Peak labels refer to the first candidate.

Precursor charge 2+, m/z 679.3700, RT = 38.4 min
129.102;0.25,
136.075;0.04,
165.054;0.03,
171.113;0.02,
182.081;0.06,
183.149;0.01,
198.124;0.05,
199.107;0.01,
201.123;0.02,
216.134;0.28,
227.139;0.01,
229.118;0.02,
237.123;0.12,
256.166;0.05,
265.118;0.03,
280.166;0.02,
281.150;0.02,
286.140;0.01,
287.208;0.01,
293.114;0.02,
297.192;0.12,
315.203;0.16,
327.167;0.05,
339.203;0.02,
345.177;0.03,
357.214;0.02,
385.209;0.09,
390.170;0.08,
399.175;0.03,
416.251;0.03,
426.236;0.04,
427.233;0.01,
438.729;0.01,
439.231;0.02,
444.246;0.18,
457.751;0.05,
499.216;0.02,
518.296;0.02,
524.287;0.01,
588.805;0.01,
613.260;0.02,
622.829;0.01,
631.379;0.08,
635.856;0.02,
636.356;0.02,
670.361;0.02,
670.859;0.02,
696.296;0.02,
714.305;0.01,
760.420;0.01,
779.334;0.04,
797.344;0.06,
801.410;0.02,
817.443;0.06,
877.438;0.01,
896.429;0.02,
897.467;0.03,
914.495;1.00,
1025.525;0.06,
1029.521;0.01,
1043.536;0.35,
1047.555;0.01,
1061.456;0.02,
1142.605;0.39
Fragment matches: y4 at 518.296 | y5 +L at 631.379 | y6 +E at 760.420 | y7 +G at 817.443 | y8 +P at 914.495 | y8^2+ at 457.751 | y9 +E at 1043.536 | y10 +V at 1142.605 | y11^2+ +K at 635.856 | b2 +SK at 216.134 | b3 +V at 315.203 | b4 +E at 444.246 | y8-17 at 897.467 | y9-18 at 1025.525 | b2-18 at 198.124 | b2-17 at 199.107 | b3-18 at 297.192 | b4-18 at 426.236 | a3 at 287.208 | a4 at 416.251 | precursor-18^2+ at 670.361 | precursor-17^2+ at 670.859 | int. VE-28 at 201.123 | int. VE at 229.118 | int. KVE-18 at 339.203 | int. KVE at 357.214 | y11^2+ isotope at 636.356
Peptide matches:
1. SKVEPGELRETL (0.99)
Modifications: none
Molecular formula: C58H100N16O21
Error: +0.4 ppm
Intensity explained: 70%
Taxon: Homo sapiens
Precursor neutral mass: 1356.725 Da
Residues whose order the peaks leave open: R9-L12

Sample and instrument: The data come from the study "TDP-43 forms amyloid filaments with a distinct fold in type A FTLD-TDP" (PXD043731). Sample from Homo sapiens. The digestion used chymotrypsin. Precursors were fragmented using HCD; instrument: Orbitrap Eclipse.